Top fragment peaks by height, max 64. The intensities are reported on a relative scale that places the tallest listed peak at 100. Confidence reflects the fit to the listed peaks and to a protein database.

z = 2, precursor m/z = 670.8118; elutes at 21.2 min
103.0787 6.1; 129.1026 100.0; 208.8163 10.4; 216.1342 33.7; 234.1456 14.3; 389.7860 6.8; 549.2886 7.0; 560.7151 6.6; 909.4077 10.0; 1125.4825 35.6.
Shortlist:
  SKSESDASSLDSK	high, 90%
Modified residues: none | Monoisotopic mass: 1339.6103 Da | Precursor error: -0.9 ppm | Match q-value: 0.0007 | Protein match: Ankyrin-2 (ANK2, Q01484) | Taxon: Homo sapiens | Neutral mass: 1339.609 Da | Order not shown by the fragments: S1-K2, S3-E4, S5-S8, S9-D11, S12-K13
Annotated peaks: y(1)-18 = 129.1026; b(2) = 216.1342; y(2) = 234.1456; y(5) = 549.2886; y(9) = 909.4077; y(11) = 1125.4825

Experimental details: Sample: Homo sapiens. Conditions of this sample: run type: fraction series; material: kidney cortex biopsy, pooled; fraction: gel slice 01. Cleaved with trypsin. Data were collected on Q Exactive HF.